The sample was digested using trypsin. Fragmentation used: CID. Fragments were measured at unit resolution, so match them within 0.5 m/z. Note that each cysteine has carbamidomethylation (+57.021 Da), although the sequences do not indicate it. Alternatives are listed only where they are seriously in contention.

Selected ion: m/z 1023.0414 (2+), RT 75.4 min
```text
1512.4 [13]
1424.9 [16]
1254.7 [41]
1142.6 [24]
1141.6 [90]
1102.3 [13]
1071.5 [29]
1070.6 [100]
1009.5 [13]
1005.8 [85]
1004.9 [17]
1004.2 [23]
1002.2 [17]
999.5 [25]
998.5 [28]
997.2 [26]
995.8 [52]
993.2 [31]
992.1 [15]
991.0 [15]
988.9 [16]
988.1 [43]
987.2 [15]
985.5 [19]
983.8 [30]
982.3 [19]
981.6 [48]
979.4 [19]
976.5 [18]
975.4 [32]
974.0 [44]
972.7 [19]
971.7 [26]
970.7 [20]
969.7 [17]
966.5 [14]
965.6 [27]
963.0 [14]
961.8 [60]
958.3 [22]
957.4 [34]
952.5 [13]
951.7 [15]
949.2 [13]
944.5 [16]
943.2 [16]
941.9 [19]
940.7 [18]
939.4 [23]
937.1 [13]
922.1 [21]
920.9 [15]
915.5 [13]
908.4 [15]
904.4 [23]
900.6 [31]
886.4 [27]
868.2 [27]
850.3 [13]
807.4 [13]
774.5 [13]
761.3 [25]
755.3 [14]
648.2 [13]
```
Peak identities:
y(6): 648.2
y(7): 761.3
y(10): 1070.6
y(11): 1141.6
y(12): 1254.7
y(14): 1424.9
b(11): 904.4
b(12): 975.4
b(11)-H2O: 886.4
b(12) M+1: 976.5
y(10) M+1: 1071.5
y(11) M+1: 1142.6
Peptide candidates:
  GGSSGSTSGLLAPLVLSDDLAK - almost certain, 99%
PTMs: none | Formula: C87H149N23O33 | Theoretical neutral mass: 2044.0688 Da | Residues whose order the peaks leave open: G1-S8, G9-L10, P13-V15, S17-K22